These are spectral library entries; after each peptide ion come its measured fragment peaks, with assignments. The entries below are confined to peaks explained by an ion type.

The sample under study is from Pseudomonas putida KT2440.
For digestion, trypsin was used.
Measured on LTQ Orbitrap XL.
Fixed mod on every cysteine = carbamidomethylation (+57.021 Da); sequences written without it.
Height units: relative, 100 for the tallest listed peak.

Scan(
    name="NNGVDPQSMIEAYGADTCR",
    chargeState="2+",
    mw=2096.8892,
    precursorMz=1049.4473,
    data=[
    (229.092, 36, "b2"),
    (286.113, 33, "b3"),
    (436.198, 11, "y3"),
    (500.208, 10, "b5"),
    (679.285, 30, "y6"),
    (799.850, 16, "y14²⁺"),
    (842.346, 17, "y7"),
    (913.383, 22, "y8"),
    (1042.425, 31, "y9"),
    (1155.507, 23, "y10"),
    (1286.553, 10, "y11"),
    (1373.577, 23, "y12"),
    (1598.699, 100, "y14"),
    (1713.721, 36, "y15")
]
)
P(correct): 99%